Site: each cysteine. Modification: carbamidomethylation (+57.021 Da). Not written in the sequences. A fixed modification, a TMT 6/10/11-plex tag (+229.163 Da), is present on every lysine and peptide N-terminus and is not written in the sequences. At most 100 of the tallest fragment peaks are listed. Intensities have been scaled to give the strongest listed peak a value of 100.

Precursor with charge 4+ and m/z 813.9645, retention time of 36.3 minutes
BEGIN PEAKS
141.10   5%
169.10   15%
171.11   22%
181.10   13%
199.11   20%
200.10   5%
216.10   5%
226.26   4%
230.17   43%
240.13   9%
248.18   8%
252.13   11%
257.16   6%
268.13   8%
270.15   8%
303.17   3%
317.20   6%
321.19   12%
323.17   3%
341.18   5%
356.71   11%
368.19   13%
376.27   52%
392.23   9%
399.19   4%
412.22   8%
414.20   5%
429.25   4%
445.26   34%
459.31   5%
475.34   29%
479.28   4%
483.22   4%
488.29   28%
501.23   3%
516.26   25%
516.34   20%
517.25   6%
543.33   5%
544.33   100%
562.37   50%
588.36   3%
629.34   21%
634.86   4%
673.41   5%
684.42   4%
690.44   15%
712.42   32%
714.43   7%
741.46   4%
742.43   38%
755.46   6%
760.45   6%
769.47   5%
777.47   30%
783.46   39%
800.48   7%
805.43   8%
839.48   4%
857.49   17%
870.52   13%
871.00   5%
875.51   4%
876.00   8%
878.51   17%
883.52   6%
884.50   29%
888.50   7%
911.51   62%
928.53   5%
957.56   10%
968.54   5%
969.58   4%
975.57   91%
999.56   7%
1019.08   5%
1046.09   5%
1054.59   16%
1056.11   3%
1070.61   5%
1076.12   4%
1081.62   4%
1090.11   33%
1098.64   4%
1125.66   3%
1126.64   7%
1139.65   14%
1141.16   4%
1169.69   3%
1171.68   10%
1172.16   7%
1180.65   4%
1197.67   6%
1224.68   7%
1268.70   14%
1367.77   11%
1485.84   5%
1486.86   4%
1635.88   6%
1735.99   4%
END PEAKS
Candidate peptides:
  SQVPAAQPTAETKPATAAVPTSQSVK: 99%
Elemental formula: C134[13C]12H245N34[15N]3O45
Error: -1.4 ppm
Bonds covered: 19 of 25
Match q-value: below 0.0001
Protein: Zinc fingers and homeoboxes protein 1 (ZHX1, Q9UKY1)
Residues: 429-454
Assignments:
376.27  y1
475.34  y2
562.37  y3
690.44  y4
777.47  y5
878.51  y6
975.57  y7
488.29  y7++
1485.84  y13
1171.68  y19++
317.20  b1
445.26  b2
544.33  b3
712.42  b5
783.46  b6
911.51  b7
1180.65  b10
884.50  b13++
968.54  b15++
1019.08  b16++
1054.59  b17++
1090.11  b18++
1139.65  b19++
673.41  y4-NH3
760.45  y5-NH3
957.56  y7-H2O
479.28  y7-H2O++
876.00  b13-NH3++
516.34  a3
755.46  a6
883.52  a7
141.10  int PA-CO
169.10  int PA
171.11  int AV
181.10  int PT-H2O
199.11  int PT
200.10  int AQ
216.10  int SQ
240.13  int PAA
252.13  int PTA-H2O
270.15  int PTA
341.18  int PATA
368.19  int PAAQ
399.19  int PTAE
412.22  int PATAA
414.20  int PTSQ
459.31  int TK
501.23  int PTSQS
588.36  int ETK
857.49  int PTAETK
230.17  tag ion

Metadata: The origin of the sample is Homo sapiens. The sample was digested using trypsin. Peptides were fragmented with HCD and the spectra were recorded on Orbitrap Fusion.